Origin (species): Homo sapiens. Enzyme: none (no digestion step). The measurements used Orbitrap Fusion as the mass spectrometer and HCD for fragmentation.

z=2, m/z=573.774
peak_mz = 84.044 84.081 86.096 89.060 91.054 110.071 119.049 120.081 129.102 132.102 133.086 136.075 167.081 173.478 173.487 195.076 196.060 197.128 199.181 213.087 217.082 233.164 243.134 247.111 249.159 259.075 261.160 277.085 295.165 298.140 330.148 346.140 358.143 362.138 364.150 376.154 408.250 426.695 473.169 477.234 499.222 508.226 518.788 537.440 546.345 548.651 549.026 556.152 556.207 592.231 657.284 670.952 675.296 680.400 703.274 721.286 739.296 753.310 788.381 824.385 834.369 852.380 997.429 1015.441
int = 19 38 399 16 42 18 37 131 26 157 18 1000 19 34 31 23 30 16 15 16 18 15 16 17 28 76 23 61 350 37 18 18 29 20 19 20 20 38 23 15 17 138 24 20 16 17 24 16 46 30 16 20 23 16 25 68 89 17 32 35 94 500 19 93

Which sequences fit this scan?
EM[Oxidation]VDTFLYL
Posterior probability: 99%

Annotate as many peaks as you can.
- 84.044: Imm-E-18
- 86.096: Imm-L/I
- 120.081: Imm-F
- 132.102: y1
- 136.075: Imm-Y
- 213.087: b2-64
- 217.082: int. DT
- 233.164: int. FL-28
- 247.111: int. M[Oxidation]V
- 259.075: b2-18
- 261.160: int. FL
- 277.085: b2
- 295.165: y2
- 346.140: int. DTF-18
- 358.143: b3-18
- 362.138: int. M[Oxidation]VD
- 364.150: int. DTF
- 376.154: b3
- 408.250: y3
- 473.169: b4-18
- 477.234: int. DTFL
- 592.231: b5
- 675.296: b6-64
- 721.286: b6-18
- 739.296: b6
- 788.381: b7-64
- 824.385: a7
- 834.369: b7-18
- 852.380: b7
- 997.429: b8-18
- 1015.441: b8

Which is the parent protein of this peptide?
Tetratricopeptide repeat protein 8 (TTC8, Q8TAM2), residues 282 to 290.

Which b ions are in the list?
b2, b3, b5, b6, b7 and b8.